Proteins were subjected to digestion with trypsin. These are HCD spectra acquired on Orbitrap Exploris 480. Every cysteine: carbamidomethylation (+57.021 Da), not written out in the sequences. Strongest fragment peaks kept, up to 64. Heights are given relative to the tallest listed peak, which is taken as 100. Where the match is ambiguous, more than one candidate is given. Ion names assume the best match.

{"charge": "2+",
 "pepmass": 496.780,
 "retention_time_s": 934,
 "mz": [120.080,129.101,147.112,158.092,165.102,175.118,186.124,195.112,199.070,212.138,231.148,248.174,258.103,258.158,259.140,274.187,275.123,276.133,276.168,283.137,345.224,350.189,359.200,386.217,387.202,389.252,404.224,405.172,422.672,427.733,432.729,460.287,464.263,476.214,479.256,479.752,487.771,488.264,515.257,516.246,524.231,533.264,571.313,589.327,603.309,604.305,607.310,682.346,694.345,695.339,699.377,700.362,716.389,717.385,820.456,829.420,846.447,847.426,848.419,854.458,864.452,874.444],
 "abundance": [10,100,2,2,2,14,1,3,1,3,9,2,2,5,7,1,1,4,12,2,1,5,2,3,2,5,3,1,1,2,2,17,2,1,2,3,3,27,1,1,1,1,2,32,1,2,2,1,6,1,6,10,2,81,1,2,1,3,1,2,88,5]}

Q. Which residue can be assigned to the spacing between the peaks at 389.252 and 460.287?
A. The gap is 71.035, which matches alanine (A), residue mass 71.037.

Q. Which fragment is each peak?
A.
- 864.452: y7
- 717.385: b6
- 589.327: y5
- 488.264: precursor-NH3++
- 460.287: y4
- 175.118: y1
- 276.168: b2
- 120.080: imm(F)
- 700.362: b6-NH3
- 259.140: b2-NH3
- 699.377: b6-H2O
- 389.252: y3
- 258.158: b2-H2O
- 350.189: b6-H2O++
- 276.133: internal FQ
- 386.217: b3-H2O
- 404.224: b3
- 487.771: precursor-H2O++
- 847.426: y7-NH3
- 571.313: y5-H2O
- 158.092: y1-NH3
- 359.200: b6++
- 387.202: b3-NH3
- 432.729: y7++
- 248.174: a2
- 604.305: b5
- 846.447: y7-H2O
- 476.214: internal FQEA
- 405.172: internal FQE
- 515.257: b4-H2O
- 533.264: b4
- 516.246: b4-NH3

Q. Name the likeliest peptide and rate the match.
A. KFQEALTR
Estimated probability: 99%
Lower-ranked matches: nothing close

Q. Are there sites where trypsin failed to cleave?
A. The chain stayed uncut after K1, which makes 1.